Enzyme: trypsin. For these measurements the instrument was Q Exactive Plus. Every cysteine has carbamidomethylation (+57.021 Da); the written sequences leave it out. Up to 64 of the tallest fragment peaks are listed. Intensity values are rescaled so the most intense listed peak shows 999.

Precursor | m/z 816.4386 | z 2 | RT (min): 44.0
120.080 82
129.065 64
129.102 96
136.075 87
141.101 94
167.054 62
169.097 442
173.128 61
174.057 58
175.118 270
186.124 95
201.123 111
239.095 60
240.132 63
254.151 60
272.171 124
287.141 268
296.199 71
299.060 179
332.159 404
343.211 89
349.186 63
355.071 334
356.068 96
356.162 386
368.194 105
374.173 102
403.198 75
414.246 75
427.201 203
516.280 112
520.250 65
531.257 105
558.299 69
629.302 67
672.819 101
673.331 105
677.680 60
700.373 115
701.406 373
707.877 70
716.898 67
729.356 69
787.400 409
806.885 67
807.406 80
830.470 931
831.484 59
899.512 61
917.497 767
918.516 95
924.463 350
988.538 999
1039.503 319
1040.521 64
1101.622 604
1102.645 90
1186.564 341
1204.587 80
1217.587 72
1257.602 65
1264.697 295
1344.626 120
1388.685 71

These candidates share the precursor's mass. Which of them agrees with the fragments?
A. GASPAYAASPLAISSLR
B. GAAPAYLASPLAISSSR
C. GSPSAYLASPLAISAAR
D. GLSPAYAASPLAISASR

GAAPAYLASPLAISSSR, listed as B. Matches among the b and y ions: 2 for A, 11 for B, 1 for C and 1 for D.

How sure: confident, 99%
Annotation:
  129.065 b2
  136.075 immonium Y
  141.101 int(AP-CO)
  169.097 int(AP)
  173.128 int(IS-CO)
  175.118 y1
  201.123 int(IS)
  240.132 int(AAP)
  332.159 y3-NH3
  349.186 y3
  368.194 b5
  403.198 int(APAY)
  516.280 int(PAYLA)
  531.257 b6
  707.877 y14-H2O^2+
  716.898 y14^2+
  830.470 y8
  899.512 y9-H2O
  917.497 y9
  988.538 y10
  1101.622 y11
  1264.697 y12